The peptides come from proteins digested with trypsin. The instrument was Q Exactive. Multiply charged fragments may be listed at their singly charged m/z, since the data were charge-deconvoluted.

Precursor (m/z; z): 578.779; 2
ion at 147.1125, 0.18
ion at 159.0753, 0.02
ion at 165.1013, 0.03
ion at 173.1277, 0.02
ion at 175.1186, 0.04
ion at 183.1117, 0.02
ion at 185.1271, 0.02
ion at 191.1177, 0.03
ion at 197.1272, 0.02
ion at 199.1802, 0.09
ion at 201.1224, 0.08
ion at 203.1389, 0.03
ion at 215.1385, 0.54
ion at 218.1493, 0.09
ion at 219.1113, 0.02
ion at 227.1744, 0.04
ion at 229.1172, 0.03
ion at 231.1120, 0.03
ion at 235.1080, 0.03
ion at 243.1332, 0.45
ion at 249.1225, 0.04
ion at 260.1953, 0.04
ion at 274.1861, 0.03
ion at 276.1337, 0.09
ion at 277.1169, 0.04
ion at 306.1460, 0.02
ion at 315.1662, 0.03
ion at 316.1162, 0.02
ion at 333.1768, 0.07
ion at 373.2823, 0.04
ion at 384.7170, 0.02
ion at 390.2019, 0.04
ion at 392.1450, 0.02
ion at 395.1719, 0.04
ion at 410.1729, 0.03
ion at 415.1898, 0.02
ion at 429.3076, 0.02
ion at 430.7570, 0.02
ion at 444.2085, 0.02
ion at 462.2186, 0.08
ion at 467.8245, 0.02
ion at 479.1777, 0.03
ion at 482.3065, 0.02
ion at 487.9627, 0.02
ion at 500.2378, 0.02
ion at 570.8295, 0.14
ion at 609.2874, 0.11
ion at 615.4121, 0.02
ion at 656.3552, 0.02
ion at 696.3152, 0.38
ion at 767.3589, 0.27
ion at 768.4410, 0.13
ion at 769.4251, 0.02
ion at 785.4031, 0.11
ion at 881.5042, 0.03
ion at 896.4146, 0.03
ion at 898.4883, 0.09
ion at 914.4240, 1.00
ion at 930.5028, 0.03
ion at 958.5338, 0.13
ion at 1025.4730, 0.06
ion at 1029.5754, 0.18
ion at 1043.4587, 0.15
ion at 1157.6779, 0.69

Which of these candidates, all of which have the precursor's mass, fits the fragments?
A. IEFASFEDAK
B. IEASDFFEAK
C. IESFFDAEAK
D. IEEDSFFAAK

A, sequence IEFASFEDAK. Number of matched b and y ions: 11 for A, 5 for B, 5 for C and 5 for D.

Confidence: 99%
Fragment assignments: y1 (147.11), y2 (218.15), y3 (333.18), y4 (462.22), y5 (609.29), y6 (696.32), y7 (767.36), y8 (914.42), y9 (1043.46), b2 (243.13), b3 (390.20), y2-NH3 (201.12), y3-H2O (315.17), y4-H2O (444.21), y8-H2O (896.41), a2 (215.14), int. AS (159.08), int. FA-CO (191.12), int. FA (219.11), int. SF (235.11), int. EF-CO (249.12), int. EF (277.12), int. FAS (306.15), int. EDA (316.12), int. FED (392.15), int. SFED (479.18)